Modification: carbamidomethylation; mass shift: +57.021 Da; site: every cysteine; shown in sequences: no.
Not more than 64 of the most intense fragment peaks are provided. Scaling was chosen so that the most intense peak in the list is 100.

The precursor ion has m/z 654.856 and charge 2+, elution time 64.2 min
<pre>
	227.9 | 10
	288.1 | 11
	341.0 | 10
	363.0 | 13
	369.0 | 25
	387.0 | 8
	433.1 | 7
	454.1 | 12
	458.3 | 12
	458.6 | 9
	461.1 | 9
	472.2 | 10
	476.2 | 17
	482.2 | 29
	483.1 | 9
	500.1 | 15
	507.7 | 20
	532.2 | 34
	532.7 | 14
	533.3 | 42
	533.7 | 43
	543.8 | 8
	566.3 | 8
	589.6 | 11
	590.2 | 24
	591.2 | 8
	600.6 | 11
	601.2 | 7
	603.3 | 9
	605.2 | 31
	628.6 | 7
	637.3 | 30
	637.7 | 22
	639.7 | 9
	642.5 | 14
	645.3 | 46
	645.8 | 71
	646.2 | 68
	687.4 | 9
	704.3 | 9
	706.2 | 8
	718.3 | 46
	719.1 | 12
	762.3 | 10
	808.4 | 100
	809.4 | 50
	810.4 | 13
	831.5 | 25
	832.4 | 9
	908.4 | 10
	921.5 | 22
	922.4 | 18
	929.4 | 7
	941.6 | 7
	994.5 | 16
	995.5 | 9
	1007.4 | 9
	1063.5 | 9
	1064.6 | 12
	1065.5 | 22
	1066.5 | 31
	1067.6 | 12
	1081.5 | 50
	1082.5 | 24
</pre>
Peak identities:
645.8	precursor-H2O++
1081.5	y9
718.3	y6
605.2	y5
831.5	y7
1082.5	y9 13C
476.2	y4
994.5	y8
363.0	y3
687.4	b6-NH3
704.3	b6
995.5	y8 13C
1063.5	y9-H2O
461.1	b4-NH3
832.4	y7 13C
929.4	b8-NH3
Candidate: LNSYLIEISEK, probability 99%
Modifications: none
Formula: C59H97N13O20
Monoisotopic mass: 1307.6973 Da
Matched intensity: 27%
Cleavages seen: 7 of 10
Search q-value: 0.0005

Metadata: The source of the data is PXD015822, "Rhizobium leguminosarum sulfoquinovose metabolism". This one is from Rhizobium cf. leguminosarum. Experimental condition: material: whole cell lysate; treatment: sulfoquinovose. Proteolysis: trypsin. The peptide ions were fragmented by CID; the mass spectrometer was LTQ Orbitrap Elite. The fragment scans are low resolution (about ±0.5 m/z).